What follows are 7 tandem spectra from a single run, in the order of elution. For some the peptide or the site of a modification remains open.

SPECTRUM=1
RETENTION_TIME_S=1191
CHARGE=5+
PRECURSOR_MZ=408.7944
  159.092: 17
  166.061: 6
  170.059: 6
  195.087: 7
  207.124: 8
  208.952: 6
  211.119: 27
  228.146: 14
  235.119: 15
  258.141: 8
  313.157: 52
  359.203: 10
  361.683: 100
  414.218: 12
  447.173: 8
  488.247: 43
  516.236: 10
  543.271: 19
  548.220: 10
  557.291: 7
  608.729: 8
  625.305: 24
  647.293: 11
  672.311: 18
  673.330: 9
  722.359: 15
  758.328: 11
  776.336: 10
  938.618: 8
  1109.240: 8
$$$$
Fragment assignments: 359.20 is y3, 488.25 is y4, 625.31 is y5, 313.16 is y5++, 722.36 is y6, 361.68 is y6++, 516.24 is y9++, 228.15 is b2, 543.27 is b4, 672.31 is b5, 211.12 is b2-NH3, 195.09 is internal HG, 207.12 is internal PH-CO, 235.12 is internal PH, 447.17 is internal HGHD, 159.09 is imm. W
Top hit: ARWQ[Deamidated]EVTHGHDPHESPR
P(correct): 0.90
Mass error: -0.1 ppm
Explained intensity: 76%
From protein: NADH-quinone oxidoreductase subunit L (nuoL, A0A0D8FYQ5)
Measured neutral mass: 2038.936 Da

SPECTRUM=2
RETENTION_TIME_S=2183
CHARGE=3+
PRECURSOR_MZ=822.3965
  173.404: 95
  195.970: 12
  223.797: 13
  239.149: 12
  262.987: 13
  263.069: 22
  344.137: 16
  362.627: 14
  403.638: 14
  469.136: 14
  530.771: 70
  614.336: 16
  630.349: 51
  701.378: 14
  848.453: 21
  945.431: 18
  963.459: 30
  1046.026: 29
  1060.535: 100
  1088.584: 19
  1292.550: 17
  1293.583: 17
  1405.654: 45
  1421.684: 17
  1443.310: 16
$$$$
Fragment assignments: 630.35 is y6, 701.38 is y7, 848.45 is y8, 963.46 is y9, 1060.54 is y10, 530.77 is y10++, 263.07 is b2, 1292.55 is b11, 1405.65 is b12
Top hit: DM[Oxidation]LDQESLKTDIPDFAPGDTLK
P(correct): 0.90
Mass error: -0.1 ppm
Explained intensity: 52%
From protein: Large ribosomal subunit protein bL19 (rplS, A0A0D8FVM7)
Measured neutral mass: 2464.168 Da

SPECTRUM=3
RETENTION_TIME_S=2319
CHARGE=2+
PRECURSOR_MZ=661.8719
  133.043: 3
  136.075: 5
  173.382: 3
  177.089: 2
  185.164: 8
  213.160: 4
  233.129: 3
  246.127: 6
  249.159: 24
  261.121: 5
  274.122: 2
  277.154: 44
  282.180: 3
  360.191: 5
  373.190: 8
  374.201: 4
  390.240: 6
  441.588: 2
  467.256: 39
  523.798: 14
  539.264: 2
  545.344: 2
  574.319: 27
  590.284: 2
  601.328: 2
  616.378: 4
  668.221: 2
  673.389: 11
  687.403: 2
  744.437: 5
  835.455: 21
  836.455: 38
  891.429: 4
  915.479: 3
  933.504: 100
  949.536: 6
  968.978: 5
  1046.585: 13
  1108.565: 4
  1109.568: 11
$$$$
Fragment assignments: 574.32 is y6, 673.39 is y7, 836.46 is y8, 933.50 is y9, 467.26 is y9++, 1046.59 is y10, 523.80 is y10++, 277.15 is b2, 390.24 is b3, 249.16 is a2, 233.13 is internal PY-CO, 261.12 is internal PY, 360.19 is internal PYV, 136.08 is imm. Y
Top hit: LYLPYVPTAGTK
P(correct): 0.90
Mass error: +0.8 ppm
Explained intensity: 74%
From protein: IgGFc-binding protein N-terminal domain-containing protein (FEAC_00790, A0A0D8FYY6)
Measured neutral mass: 1321.729 Da

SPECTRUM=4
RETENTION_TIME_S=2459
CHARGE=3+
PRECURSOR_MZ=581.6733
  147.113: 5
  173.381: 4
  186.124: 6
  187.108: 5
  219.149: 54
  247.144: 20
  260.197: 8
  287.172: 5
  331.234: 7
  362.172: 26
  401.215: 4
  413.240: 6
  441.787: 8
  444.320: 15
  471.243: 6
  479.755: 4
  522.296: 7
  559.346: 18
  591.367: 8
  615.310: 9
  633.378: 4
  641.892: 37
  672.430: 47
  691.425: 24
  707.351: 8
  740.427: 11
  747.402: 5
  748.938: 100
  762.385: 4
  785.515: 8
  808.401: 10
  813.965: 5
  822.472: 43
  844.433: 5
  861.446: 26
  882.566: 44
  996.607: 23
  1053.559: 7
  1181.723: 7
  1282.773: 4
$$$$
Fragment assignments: 147.11 is y1, 260.20 is y2, 331.23 is y3, 444.32 is y4, 559.35 is y5, 672.43 is y6, 785.52 is y7, 882.57 is y8, 441.79 is y8++, 996.61 is y9, 1181.72 is y11, 591.37 is y11++, 1282.77 is y12, 641.89 is y12++, 691.43 is y13++, 748.94 is y14++, 822.47 is y15++, 247.14 is b2, 362.17 is b3, 747.40 is b7, 861.45 is b8, 479.76 is b9++, 633.38 is y12-NH3++, 740.43 is y14-NH3++, 813.97 is y15-NH3++, 471.24 is b9-NH3++, 219.15 is a2, 186.12 is internal GK, 287.17 is internal TGK, 401.22 is internal TGKN, 413.24 is internal LDIA
Top hit: VFDVTGKNPLLDIALK
P(correct): 0.99
Mass error: +0.1 ppm
Explained intensity: 91%
From protein: Citrate synthase (aarA, A0A0D8FWD8)
Measured neutral mass: 1741.998 Da

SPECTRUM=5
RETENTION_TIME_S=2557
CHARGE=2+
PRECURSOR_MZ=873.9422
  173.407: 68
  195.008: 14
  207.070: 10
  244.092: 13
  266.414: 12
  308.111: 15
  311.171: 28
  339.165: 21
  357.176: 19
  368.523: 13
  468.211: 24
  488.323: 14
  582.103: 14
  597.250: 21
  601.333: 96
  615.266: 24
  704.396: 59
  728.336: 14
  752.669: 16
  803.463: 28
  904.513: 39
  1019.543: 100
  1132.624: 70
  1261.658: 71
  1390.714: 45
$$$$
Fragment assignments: 488.32 is y4, 704.40 is y6, 803.46 is y7, 904.51 is y8, 1019.54 is y9, 1132.62 is y10, 1261.66 is y11, 1390.71 is y12, 244.09 is b3, 357.18 is b4, 615.27 is b6, 728.34 is b7, 339.17 is b4-H2O, 468.21 is b5-H2O, 597.25 is b6-H2O
Top hit: EGGLEELDTVSESLRL
P(correct): 0.99
Mass error: +0.9 ppm
Explained intensity: 66%
From protein: DNA recombination protein RmuC (rmuC, A0A0D8FXR2)
Measured neutral mass: 1745.870 Da

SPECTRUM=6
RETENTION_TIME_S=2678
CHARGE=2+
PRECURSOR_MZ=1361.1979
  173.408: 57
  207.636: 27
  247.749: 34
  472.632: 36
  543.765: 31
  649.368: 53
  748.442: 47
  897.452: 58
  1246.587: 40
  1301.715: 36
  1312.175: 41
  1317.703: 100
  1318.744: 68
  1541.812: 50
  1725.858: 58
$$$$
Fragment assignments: 649.37 is y5, 748.44 is y6, 1317.70 is y12, 1725.86 is y16, 897.45 is b9, 1246.59 is b12
Top hit: VPGAFPDNVVSYSAPNASTVVFQLNK
P(correct): 0.60
Measured neutral mass: 2720.381 Da

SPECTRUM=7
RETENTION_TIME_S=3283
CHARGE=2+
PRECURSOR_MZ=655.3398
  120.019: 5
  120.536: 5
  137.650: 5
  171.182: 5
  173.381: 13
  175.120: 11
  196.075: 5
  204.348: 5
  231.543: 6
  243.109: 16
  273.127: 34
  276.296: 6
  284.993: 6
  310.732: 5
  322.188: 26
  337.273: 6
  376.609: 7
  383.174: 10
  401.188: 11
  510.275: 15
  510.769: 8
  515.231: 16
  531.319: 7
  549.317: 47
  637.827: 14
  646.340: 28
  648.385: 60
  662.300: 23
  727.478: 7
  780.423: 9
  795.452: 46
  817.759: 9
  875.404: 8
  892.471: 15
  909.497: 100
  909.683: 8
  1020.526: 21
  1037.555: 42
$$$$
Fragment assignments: 175.12 is y1, 322.19 is y2, 549.32 is y4, 648.39 is y5, 795.45 is y6, 909.50 is y7, 1037.56 is y8, 273.13 is b2, 401.19 is b3, 515.23 is b4, 662.30 is b5, 875.40 is b7, 892.47 is y7-NH3, 1020.53 is y8-NH3, 510.77 is y8-NH3++, 383.17 is b3-H2O, 646.34 is parent-H2O++, 243.11 is internal QN
Top hit: [Formyl]-MLQNFVNIFR
P(correct): 0.85
Mass error: +0.1 ppm
Explained intensity: 78%
From protein: Protein translocase subunit SecY (secY, A0A0D8FYR4)
Measured neutral mass: 1308.665 Da

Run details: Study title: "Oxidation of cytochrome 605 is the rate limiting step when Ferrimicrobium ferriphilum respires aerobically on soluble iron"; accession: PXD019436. The sample was sourced from Ferrimicrobium acidiphilum DSM 19497. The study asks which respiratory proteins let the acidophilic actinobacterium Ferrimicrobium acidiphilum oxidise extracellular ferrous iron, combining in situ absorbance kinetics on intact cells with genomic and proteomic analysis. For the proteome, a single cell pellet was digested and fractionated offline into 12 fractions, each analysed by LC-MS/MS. The sample: strain: DSM 19497; material: cells. Protein cleavage by trypsin. The fragmentation method was HCD, and the measurements were made on Orbitrap Fusion.